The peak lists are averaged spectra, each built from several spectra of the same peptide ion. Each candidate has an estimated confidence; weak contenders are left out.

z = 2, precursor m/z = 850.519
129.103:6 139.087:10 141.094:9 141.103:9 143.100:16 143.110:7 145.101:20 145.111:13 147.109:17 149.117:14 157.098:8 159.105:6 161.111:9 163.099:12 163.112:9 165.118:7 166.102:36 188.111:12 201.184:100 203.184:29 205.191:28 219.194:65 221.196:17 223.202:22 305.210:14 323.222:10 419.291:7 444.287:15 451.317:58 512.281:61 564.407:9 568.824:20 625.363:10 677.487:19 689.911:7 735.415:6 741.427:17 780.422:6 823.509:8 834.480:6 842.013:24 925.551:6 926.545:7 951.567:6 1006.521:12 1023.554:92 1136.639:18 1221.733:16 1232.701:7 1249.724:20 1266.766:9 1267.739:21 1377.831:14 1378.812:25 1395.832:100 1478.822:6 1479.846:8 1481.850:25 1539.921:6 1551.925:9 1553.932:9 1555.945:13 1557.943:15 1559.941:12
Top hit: (itraq8)-RYAGVGDIIK(itraq8)
Chance of being right: 90%
Chemical formula: C63[13C]14H130N20[15N]2O20
Calculated monoisotopic mass: 1699.0242 Da
Matched intensity: 32%
Bond coverage: 3 of 9
Source protein: Large ribosomal subunit protein uL14 (rplN, P0ADY3)
Order taken from the database: R1-D7
Ion assignments:
305.210	whole tag
451.317	y1
512.281	b7²⁺
564.407	y2
568.824	b8²⁺
625.363	b9²⁺
677.487	y3
735.415	b4-NH3
834.480	b5-NH3
842.013	prec-NH3²⁺
1006.521	b7-NH3
1023.554	b7
1136.639	b8
1221.733	a9
1232.701	b9-NH3
1249.724	b9

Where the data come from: The sample was obtained from Escherichia coli. Fragmentation was done with HCD.